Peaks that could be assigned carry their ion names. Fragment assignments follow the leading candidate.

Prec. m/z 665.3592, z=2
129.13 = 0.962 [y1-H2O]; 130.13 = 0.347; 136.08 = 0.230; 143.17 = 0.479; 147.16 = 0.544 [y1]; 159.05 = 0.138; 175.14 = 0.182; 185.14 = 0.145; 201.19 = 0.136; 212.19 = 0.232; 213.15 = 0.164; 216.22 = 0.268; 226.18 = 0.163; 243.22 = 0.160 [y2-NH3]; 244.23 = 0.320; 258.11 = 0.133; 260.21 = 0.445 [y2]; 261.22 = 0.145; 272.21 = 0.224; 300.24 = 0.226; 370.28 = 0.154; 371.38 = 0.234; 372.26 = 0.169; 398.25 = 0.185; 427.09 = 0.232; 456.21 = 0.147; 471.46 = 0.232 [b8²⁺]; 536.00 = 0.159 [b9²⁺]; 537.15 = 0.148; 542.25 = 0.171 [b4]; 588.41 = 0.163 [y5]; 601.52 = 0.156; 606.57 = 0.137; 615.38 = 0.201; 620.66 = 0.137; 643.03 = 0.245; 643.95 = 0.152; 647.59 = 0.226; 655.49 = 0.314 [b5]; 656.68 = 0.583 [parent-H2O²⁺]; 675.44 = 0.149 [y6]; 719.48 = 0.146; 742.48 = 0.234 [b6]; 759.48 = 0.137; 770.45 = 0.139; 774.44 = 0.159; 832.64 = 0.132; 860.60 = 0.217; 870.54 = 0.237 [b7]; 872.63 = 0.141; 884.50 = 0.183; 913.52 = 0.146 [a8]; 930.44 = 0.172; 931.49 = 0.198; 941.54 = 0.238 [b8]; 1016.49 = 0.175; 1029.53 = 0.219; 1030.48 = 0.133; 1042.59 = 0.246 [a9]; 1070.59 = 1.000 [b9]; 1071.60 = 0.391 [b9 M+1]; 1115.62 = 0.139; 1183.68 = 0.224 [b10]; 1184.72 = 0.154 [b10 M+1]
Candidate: ARQE[+57.0215]LSQAELK [0.50]
Measured neutral mass: 1328.704 Da

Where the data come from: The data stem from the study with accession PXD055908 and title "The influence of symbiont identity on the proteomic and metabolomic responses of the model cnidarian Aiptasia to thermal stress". The origin of the sample is Exaiptasia diaphana. Sample conditions: material: host tissue fraction (symbionts removed). The digesting enzyme was trypsin. How were the spectra acquired? On Orbitrap Fusion Lumos, using HCD. Fragment tolerance: 0.5 m/z.